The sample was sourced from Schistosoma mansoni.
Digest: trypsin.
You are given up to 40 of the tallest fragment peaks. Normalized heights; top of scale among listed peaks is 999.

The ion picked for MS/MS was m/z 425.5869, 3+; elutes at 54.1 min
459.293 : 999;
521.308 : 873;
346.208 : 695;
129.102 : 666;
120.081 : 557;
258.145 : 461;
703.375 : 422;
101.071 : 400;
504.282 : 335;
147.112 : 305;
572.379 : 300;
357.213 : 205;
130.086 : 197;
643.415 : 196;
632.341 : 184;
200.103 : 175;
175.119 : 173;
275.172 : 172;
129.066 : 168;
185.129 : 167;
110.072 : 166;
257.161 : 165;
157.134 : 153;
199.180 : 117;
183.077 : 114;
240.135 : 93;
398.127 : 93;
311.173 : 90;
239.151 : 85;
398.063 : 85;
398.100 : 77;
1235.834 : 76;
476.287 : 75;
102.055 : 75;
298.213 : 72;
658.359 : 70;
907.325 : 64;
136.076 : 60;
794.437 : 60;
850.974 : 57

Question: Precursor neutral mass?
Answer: 1273.739 Da, the result of (m/z minus 1.00728) times 3.

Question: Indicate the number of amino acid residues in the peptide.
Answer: Residue count: 11.

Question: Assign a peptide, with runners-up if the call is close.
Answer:
  KLDFQALLAQK (0.99)

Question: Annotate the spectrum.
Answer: 101.071 is Q immonium, 120.081 is F immonium, 129.102 is y_1-H2O, 130.086 is y_1-NH3, 147.112 is y_1, 157.134 is int AL-CO, 185.129 is int AL, 200.103 is int QA, 257.161 is y_2-H2O, 258.145 is y_2-NH3, 275.172 is y_2, 298.213 is int ALL, 346.208 is y_3, 357.213 is b_3, 459.293 is y_4, 476.287 is a_4, 504.282 is b_4, 572.379 is y_5, 632.341 is b_5, 643.415 is y_6, 703.375 is b_6

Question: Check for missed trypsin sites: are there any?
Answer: Cleavage did not occur after K1; the total is 1.

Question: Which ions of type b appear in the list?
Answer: b3, b4, b5 and b6.

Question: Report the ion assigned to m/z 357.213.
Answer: mz=357.213; ion=b_3; description=the first 3 residues (KLD), charge 1+

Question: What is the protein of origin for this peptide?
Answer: Serine/threonine kinase (A0A5K4EUF5), residues 1101 to 1111; number of other genes with the same peptide: 1.